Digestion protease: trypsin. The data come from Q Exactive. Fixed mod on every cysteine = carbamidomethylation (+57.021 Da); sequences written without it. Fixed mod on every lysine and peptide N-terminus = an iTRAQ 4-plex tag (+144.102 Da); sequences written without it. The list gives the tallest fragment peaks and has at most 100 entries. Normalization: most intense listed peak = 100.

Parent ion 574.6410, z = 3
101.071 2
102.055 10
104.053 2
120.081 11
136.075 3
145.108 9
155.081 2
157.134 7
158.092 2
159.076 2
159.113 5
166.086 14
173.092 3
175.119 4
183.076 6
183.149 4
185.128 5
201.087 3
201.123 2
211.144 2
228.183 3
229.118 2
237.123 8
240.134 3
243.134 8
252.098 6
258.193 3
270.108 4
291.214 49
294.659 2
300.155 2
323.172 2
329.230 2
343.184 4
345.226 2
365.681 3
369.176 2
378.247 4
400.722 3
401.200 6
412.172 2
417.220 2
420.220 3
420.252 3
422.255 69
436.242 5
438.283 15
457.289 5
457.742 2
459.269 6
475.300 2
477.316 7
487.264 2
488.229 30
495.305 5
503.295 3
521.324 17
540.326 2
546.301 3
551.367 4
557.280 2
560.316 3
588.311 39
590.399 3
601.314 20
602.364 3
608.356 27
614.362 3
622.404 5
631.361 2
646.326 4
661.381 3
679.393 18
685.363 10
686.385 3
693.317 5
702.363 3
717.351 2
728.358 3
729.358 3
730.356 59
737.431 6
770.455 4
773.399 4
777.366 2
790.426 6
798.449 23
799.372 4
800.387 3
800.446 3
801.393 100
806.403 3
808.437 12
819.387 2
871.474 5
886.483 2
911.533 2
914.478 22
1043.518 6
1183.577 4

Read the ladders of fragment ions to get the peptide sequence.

Taking the precursor at m/z 574.6410 with its charge of 3+, we get a neutral mass of 1720.901 Da.

y series (read from the C-terminus; start 19.018, water plus a proton):
y1 291.214: +272.196 = K(+144.10)
y2 422.255: +131.041 = M
y3 521.324: +99.069 = V
y4 608.356: +87.032 = S
y5 679.393: +71.037 = A
y6 808.437: +129.044 = E
Intact peptide (MH+) less the final y ion: 913.47 = a gap, not read here

b series from the N-terminal end, starting value H+ (1.007):
b(n) 488.229: +487.222 = a gap, not read here
b(n) 601.314: +113.085 = L/I
b(n) 730.356: +129.042 = E
b(n) 801.393: +71.037 = A
b(n) 914.478: +113.085 = L/I
b(n) 1043.518: +129.040 = E

Result: [487.222]LEALEASVMK, incomplete where a mass is shown. Any L could be I.

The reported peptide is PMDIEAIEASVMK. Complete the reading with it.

[+144.1021]-PMD accounts for the 487.222 gap (calc. 487.222).
The peptide's calculated mass is 1720.898 Da.

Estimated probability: 0.99
Peak identities: 291.214: y1, 422.255: y2, 521.324: y3, 608.356: y4, 679.393: y5, 808.437: y6, 488.229: b3, 601.314: b4, 730.356: b5, 801.393: b6, 914.478: b7, 1043.518: b8, 661.381: y5-H2O, 790.426: y6-H2O, 1183.577: b10-H2O, 702.363: a5, 773.399: a6, 886.483: a7, 157.134: int AI-CO, 159.076: int AS, 173.092: int EA-CO, 183.076: int EA-H2O, 185.128: int AI, 201.087: int EA, 201.123: int DI-CO, 229.118: int DI, 243.134: int IE, 401.200: int IEAS, 102.055: immonium E, 104.053: immonium M, 145.108: cleaved tag